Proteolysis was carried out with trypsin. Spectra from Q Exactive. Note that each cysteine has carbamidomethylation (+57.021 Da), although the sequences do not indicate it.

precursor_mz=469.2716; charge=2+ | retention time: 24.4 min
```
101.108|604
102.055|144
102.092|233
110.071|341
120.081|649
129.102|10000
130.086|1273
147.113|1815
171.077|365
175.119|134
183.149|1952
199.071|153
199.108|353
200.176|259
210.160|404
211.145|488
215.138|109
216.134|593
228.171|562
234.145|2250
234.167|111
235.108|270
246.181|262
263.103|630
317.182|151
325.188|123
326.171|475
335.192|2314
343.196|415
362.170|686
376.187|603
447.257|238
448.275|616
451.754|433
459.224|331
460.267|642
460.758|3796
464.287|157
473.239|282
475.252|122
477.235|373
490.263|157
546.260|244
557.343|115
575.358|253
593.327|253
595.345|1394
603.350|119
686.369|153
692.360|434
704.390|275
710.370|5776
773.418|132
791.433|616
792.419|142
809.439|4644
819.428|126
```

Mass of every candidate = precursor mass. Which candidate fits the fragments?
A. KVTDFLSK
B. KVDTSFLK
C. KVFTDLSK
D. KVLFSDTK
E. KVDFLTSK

E - KVDFLTSK. b and y ions with a match: 7 for A, 7 for B, 7 for C, 6 for D and 13 for E.

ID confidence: near certain
Marked peaks: 147.11: y1; 234.15: y2; 335.19: y3; 448.28: y4; 595.35: y5; 710.37: y6; 809.44: y7; 228.17: b2; 343.20: b3; 490.26: b4; 603.35: b5; 704.39: b6; 791.43: b7; 129.10: y1-H2O; 130.09: y1-NH3; 216.13: y2-H2O; 317.18: y3-H2O; 692.36: y6-H2O; 792.42: y7-NH3; 210.16: b2-H2O; 211.15: b2-NH3; 325.19: b3-H2O; 326.17: b3-NH3; 473.24: b4-NH3; 773.42: b7-H2O; 101.11: a1; 200.18: a2; 575.36: a5; 460.27: precursor-H2O^2; 460.76: precursor-NH3^2; 215.14: int(LT); 235.11: int(DF-CO); 263.10: int(DF); 362.17: int(VDF); 376.19: int(DFL); 475.25: int(VDFL); 477.24: int(DFLT); 120.08: immonium F